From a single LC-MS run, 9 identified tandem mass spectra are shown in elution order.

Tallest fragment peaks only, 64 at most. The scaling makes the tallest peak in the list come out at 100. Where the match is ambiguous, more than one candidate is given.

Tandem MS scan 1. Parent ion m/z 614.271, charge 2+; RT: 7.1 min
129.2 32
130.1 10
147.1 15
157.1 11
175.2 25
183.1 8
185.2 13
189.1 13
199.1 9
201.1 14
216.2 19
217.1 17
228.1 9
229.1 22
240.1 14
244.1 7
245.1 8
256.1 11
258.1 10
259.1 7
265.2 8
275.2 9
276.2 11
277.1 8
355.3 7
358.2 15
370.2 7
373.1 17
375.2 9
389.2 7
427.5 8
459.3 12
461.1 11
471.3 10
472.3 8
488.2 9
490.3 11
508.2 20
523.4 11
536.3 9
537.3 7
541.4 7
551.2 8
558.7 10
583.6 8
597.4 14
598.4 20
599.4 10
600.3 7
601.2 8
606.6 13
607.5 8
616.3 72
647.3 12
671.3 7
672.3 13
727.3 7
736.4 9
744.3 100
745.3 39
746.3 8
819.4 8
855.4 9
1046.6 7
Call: SEEM[+15.9949]AQM[+15.9949]ITR (confidence 90%)
Elemental formula: C47H82N14O20S2
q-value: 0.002
Order not fixed by the main ion series: S1-Q6
Fragment matches: 157.1 y1-H2O, 175.2 y1, 189.1 a2, 199.1 b2-H2O, 258.1 y2-H2O, 276.2 y2, 389.2 y3, 536.3 y4, 647.3 y5-NH3

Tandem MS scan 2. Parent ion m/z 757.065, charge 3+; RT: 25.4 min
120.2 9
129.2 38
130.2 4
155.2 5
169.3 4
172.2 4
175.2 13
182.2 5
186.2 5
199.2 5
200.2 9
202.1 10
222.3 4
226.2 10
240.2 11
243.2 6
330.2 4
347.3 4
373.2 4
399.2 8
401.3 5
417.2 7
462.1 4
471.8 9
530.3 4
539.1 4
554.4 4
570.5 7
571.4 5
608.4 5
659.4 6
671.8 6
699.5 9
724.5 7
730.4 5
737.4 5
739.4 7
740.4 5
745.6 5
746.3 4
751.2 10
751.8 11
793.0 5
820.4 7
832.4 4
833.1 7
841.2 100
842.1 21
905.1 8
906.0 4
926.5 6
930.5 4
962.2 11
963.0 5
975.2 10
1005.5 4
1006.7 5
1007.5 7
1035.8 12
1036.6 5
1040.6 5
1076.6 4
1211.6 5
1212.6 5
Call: QAFNKPGELNIDRVNAQQAR (confidence 90%)
Elemental formula: C96H157N33O31
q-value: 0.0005
Order not fixed by the main ion series: Q1-A2, P6-E8, L9-I11, R13-A19
Fragment matches: 120.2 imm F, 172.2 a2, 175.2 y1, 200.2 b2, 330.2 b3-NH3, 347.3 b3, 471.8 y8(2+), 699.5 y12(2+), 751.2 precursor-H2O(3+), 841.2 y15(2+), 905.1 y16(2+), 962.2 y17(2+), 1035.8 y18(2+), 1040.6 y9-NH3, 1212.6 b11

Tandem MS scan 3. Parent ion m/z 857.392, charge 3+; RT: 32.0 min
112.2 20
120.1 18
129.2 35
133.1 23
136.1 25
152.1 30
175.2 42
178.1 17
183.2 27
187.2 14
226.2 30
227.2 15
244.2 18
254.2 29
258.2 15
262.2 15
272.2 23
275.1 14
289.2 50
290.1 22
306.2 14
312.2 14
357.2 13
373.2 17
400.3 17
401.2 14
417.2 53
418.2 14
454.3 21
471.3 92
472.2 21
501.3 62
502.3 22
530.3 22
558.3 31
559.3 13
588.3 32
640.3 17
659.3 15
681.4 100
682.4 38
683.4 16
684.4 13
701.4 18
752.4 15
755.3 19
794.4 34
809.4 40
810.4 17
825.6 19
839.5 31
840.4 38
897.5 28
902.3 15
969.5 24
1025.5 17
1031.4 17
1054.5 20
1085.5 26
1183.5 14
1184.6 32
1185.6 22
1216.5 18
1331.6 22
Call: GEIPRGESLDEC[+57.0215]EEC[+57.0215]GAPIPQAR (confidence 90%)
Elemental formula: C104H168N32O40S2
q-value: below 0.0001
Order not fixed by the main ion series: G1-E2, I3-D10, C12-E14, P18-I19, P20-A22
Fragment matches: 175.2 y1, 187.2 b2, 272.2 a3, 357.2 y3-NH3, 454.3 y4-NH3, 471.3 y4, 472.2 y4 isotope, 681.4 y6, 682.4 y6 isotope, 752.4 y7, 809.4 y8, 810.4 y8 isotope, 969.5 y9, 1054.5 b10, 1183.5 b11

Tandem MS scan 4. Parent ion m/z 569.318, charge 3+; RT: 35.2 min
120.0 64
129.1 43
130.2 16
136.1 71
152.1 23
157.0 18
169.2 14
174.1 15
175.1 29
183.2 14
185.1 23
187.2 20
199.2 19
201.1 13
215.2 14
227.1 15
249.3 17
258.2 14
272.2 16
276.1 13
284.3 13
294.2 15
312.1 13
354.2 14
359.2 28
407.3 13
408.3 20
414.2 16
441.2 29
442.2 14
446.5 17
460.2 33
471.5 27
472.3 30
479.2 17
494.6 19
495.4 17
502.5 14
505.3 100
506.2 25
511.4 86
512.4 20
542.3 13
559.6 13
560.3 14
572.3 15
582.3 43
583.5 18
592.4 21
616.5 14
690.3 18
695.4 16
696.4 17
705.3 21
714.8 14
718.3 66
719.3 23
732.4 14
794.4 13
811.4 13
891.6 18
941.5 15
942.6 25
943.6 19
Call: RAEDVFPPVIGVAAHK (confidence 90%)
Elemental formula: C78H124N22O21
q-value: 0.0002
Order not fixed by the main ion series: R1-D4, V5-F6, G11-A14, H15-K16
Fragment matches: 120.0 imm F, 129.1 a1 or y1-H2O, 284.3 y2, 408.3 b7(2+) or y4-H2O, 446.5 y9(2+), 472.3 b4, 582.3 y6, 695.4 y7, 718.3 b6, 719.3 b6 isotope, 794.4 y8, 891.6 y9

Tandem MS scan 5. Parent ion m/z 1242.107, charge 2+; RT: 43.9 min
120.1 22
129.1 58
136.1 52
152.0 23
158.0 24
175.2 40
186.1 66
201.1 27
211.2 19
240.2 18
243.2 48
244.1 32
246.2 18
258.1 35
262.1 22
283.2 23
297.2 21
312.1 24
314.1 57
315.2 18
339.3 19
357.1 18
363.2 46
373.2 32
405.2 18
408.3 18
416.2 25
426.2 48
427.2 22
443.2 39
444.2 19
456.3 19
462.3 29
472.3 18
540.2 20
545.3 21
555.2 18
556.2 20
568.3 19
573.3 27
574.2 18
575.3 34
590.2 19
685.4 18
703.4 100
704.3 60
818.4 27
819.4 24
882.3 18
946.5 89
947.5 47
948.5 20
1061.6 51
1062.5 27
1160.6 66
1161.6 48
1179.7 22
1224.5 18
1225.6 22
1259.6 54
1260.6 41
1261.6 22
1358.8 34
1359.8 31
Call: NAGAEFYDQEVVVDKDQLVTSR (confidence 99%)
Elemental formula: C107H167N29O39
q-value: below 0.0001
Order not fixed by the main ion series: N1-A2, Y7-E10
Fragment matches: 120.1 imm F, 136.1 imm Y, 175.2 y1, 186.1 b2, 243.2 b3, 262.1 y2, 297.2 b4-NH3, 314.1 b4, 363.2 y3, 426.2 b5-NH3, 443.2 b5, 462.3 y4, 573.3 b6-NH3, 575.3 y5, 590.2 b6, 685.4 y6-H2O, 703.4 y6, 704.3 y6 isotope, 818.4 y7, 946.5 y8, 947.5 y8 isotope, 1061.6 y9, 1062.5 y9 isotope, 1160.6 y10, 1161.6 y10 isotope, 1224.5 b11, 1259.6 y11, 1260.6 y11 isotope, 1358.8 y12, 1359.8 y12 isotope

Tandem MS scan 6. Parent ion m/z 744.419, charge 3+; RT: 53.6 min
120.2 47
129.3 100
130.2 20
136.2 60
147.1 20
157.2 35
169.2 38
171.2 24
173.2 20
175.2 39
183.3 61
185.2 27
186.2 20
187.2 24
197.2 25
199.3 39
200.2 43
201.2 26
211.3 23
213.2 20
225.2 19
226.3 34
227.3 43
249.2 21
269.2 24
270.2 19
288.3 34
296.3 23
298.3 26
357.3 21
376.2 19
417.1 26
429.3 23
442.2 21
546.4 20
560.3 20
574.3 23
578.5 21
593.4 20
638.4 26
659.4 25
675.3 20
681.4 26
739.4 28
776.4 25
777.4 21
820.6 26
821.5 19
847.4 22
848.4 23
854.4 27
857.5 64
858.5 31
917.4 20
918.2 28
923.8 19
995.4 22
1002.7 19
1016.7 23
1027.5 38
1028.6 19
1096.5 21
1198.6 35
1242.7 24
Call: AQSVVDYLISKGIPADKISAR (confidence 90%)
Elemental formula: C99H167N27O31
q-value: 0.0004
Order not fixed by the main ion series: A1-Q2, S3-V4, V5-I9, G12-I13, P14-D16, K17-A20
Fragment matches: 136.2 imm Y, 157.2 y1-H2O, 175.2 y1, 200.2 b2, 269.2 b3-H2O, 429.3 y4-NH3 or y8(2+), 574.3 y5, 578.5 y11(2+), 820.6 b16-H2O(2+), 848.4 a8, 857.5 y8, 858.5 y8 isotope, 923.8 y17(2+), 1016.7 y19(2+), 1027.5 y10, 1028.6 y10 isotope, 1242.7 y12

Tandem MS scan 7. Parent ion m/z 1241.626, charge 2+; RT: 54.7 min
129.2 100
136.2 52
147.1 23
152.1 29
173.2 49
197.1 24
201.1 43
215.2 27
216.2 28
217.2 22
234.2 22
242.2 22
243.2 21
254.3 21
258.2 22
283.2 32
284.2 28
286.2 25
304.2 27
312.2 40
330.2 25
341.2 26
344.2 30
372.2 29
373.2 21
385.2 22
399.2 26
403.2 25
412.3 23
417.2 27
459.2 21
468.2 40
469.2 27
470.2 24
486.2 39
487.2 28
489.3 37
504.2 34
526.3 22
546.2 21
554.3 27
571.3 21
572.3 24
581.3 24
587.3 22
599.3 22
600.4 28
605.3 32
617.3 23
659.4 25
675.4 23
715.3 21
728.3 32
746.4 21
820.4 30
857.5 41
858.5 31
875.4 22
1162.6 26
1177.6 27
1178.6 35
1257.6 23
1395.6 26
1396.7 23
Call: SLSDTLEEVLSSSGEKSKEELSK (confidence 99%)
Elemental formula: C103H176N26O44
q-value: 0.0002
Order not fixed by the main ion series: S1-L2, S3-D4, V9-L10, S11-K16, S17-K18, E19-L21
Fragment matches: 129.2 y1-H2O, 147.1 y1, 173.2 a2, 201.1 b2, 216.2 y2-H2O, 234.2 y2, 330.2 y3-NH3, 385.2 b4-H2O, 403.2 b4, 459.2 y4-NH3, 486.2 b5-H2O, 504.2 b5, 587.3 y5-H2O, 599.3 b6-H2O, 605.3 y5, 617.3 b6, 715.3 y6-H2O, 728.3 b7-H2O, 746.4 b7, 820.4 y7, 857.5 b8-H2O, 875.4 b8, 1395.6 y13, 1396.7 y13 isotope

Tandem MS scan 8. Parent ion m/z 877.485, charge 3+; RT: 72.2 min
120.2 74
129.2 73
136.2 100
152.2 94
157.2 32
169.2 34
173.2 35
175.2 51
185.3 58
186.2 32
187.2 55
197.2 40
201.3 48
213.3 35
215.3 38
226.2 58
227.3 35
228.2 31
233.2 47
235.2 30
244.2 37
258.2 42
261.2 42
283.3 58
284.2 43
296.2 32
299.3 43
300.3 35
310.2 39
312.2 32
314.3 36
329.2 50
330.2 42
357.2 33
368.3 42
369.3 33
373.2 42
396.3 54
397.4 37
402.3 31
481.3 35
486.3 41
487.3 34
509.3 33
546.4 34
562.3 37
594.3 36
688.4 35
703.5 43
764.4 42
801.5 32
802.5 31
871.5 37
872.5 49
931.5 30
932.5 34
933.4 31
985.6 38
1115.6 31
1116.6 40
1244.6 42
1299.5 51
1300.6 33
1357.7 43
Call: APHQGAPIVIDQPSSFLAISDLVVR (confidence 90%)
Elemental formula: C119H192N32O35
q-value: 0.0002
Order not fixed by the main ion series: A1-P2, H3-A6, P7-F16, S20-D21
Fragment matches: 120.2 imm F, 169.2 b2, 175.2 y1, 373.2 y3, 486.3 y4, 562.3 b6, 688.4 y6, 801.5 y7, 872.5 y8, 985.6 y9

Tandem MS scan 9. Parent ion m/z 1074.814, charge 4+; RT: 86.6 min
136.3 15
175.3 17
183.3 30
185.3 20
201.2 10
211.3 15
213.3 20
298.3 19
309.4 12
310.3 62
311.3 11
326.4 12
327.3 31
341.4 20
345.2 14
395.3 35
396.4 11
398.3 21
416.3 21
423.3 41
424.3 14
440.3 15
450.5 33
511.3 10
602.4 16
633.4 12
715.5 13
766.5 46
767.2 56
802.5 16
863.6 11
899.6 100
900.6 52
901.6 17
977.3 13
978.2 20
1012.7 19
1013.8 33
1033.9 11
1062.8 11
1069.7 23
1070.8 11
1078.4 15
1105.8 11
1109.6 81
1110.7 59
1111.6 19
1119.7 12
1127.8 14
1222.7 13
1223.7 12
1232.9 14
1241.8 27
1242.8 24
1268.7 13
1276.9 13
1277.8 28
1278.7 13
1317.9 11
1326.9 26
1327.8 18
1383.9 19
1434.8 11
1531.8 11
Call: ESQAIGDYVLAHAYLRDDHVLDAVLPPDIPIPSIAEVQR (confidence 99%)
Elemental formula: C193H303N51O60
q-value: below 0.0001
Order not fixed by the main ion series: E1-Q3, I5-H19, L21-D22, A23-V24, P27-D28, A35-Q38
Fragment matches: 136.3 imm Y, 175.3 y1, 327.3 b3-H2O, 345.2 b3, 398.3 b4-H2O, 416.3 b4, 450.5 y8(2+), 511.3 b5-H2O, 602.4 y5, 715.5 y6, 766.5 y14(2+), 802.5 y7, 899.6 y8, 900.6 y8 isotope, 1012.7 y9, 1078.4 b19(2+), 1109.6 y10, 1110.7 y10 isotope, 1127.8 b20(2+), 1222.7 y11, 1223.7 y11 isotope, 1241.8 b22(2+), 1317.9 b24-H2O(2+), 1326.9 b24(2+), 1434.8 y13, 1531.8 y14

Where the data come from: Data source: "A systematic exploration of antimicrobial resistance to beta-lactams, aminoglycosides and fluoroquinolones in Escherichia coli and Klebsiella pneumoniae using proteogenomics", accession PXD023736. organism=Escherichia coli. Overnight Mueller-Hinton II broth cultures pelleted; lysis in deoxycholate buffer with heat and sonication, reduction, alkylation, acetone precipitation, trypsin digestion; nano-LC C18 90-min gradient, Orbitrap Fusion Lumos DDA, HCD with ion trap MS/MS. Recorded for this sample: material: cell pellet; medium: Mueller-Hinton II broth; time: overnight culture. The proteins underwent trypsin digestion. For these measurements the instrument was Orbitrap Fusion Lumos and fragmentation was done by HCD. Fragment masses are of low resolution, good to about 0.5 m/z.